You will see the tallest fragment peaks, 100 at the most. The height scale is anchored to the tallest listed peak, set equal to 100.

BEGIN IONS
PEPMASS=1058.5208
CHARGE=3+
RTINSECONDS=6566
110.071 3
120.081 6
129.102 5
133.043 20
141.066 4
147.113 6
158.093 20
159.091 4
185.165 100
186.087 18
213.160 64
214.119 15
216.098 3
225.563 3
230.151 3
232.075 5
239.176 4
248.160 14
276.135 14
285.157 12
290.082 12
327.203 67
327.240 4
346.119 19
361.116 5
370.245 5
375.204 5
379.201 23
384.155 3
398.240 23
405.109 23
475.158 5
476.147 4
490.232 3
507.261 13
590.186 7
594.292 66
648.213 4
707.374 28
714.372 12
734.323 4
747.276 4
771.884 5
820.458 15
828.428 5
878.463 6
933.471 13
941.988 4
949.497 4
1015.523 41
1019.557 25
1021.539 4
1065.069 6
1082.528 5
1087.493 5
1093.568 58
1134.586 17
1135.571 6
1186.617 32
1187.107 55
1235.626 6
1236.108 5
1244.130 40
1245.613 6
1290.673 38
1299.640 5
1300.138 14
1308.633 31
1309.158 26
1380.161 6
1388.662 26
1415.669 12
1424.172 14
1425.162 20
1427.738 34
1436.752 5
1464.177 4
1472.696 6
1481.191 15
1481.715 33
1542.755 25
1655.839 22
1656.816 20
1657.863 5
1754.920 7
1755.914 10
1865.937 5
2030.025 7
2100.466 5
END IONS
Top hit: IVNAC(cam)EDWGVFQVIDHGVDAQLISQMTK, 99%
Mods: carbamidomethylation on C5 | Elemental formula: C139H217N37O44S2 | Calculated monoisotopic mass: 3172.5322 Da | Error: +2.6 ppm | Matched intensity: 82% | Bonds covered: 24 of 27 | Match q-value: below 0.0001 | Protein: Flavanone 3-dioxygenase (F3H, A0A3Q7F6V7) | Neutral mass: 3172.541 Da
Labelled peaks: immonium H 110.07 | immonium F 120.08 | y1-18 129.10 | immonium C(cam) 133.04 | y1 147.11 | NA-28 internal 158.09 | immonium W 159.09 | a2 185.17 | NA internal 186.09 | b2 213.16 | VN internal 214.12 | SQ internal 216.10 | y2-18 230.15 | AC(cam) internal 232.08 | y2 248.16 | FQ internal 276.14 | VNA internal 285.16 | C(cam)E internal 290.08 | b3 327.20 | NAC(cam) internal 346.12 | AC(cam)E internal 361.12 | a4 370.25 | VFQ internal 375.20 | y3 379.20 | b4 398.24 | C(cam)ED internal 405.11 | NAC(cam)E internal 475.16 | AC(cam)ED internal 476.15 | y4-17 490.23 | y4 507.26 | y5 594.29 | y6 707.37 | y13^2 714.37 | y14^2 771.88 | y7 820.46 | y15^2 828.43 | y17-17^2 933.47 | y17^2 941.99 | y18^2 1015.52 | y9 1019.56 | y19^2 1065.07 | y20^2 1093.57 | y10 1134.59 | y21^2 1186.62 | y22-17^2 1235.63 | y22^2 1244.13 | y12 1290.67 | y23-18^2 1299.64 | y23-17^2 1300.14 | y23^2 1308.63 | y24-17^2 1380.16 | y24^2 1388.66 | y25-17^2 1415.67 | y25^2 1424.17 | y13 1427.74 | y26-17^2 1472.70 | y26^2 1481.19 | y14 1542.76 | y15 1655.84 | y16 1754.92 | y16 isotope 1755.91 | y17-17 1865.94 | y18 2030.03

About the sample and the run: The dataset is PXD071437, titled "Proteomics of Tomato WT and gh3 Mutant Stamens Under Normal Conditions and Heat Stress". Sample source (organism): Solanum lycopersicum. Sample conditions: strain: Micro-Tom; material: stamens from 10 mm floral buds. Protease used: trypsin. Source instrument: Q Exactive.